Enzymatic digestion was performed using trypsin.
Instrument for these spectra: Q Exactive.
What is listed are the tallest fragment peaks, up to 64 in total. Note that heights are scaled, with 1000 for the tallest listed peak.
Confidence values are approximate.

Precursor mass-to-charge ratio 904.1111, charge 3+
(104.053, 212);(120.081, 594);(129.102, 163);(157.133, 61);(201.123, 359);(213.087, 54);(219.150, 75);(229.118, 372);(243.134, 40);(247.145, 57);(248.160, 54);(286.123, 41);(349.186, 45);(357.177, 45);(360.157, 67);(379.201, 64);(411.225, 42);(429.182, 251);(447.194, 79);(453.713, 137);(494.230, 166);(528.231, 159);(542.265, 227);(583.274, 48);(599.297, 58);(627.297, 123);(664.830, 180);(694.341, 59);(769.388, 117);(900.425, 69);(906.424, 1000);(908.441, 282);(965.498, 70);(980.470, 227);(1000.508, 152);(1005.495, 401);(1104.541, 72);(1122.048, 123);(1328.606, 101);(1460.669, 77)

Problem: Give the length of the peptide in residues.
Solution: Number of residues: 24.

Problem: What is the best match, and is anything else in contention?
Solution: DIMSIYKEPPPGMFVVPDTVDMTK - confident, 99%

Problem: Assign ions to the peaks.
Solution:
y2 248.160
y3 379.201
y4 494.230
y6 694.341
y8 906.424
y8(2+) 453.713
y9 1005.495
y10 1104.541
b2 229.118
b3 360.157
b4 447.194
b8 980.470
b12(2+) 664.830
y1-H2O 129.102
b4-H2O 429.182
b5-H2O 542.265
a2 201.123
int. PD 213.087
int. FV-CO 219.150
int. FV 247.145
int. PGM 286.123
int. PPPG 349.186
int. VVPD 411.225
int. PDTVD 528.231
int. PPPGMF 627.297
immonium M 104.053
immonium F 120.081

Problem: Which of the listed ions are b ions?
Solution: b2, b3, b4, b8 and b12.

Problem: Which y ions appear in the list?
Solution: y2, y3, y4, y6, y8, y9 and y10.

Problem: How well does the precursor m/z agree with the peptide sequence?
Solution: The mass error is +0.4 ppm, as the calculated m/z is 904.1107.

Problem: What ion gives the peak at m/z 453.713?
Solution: m/z 453.713 is due to y8(2+), that is, the last 8 residues (PDTVDMTK), charge 2+.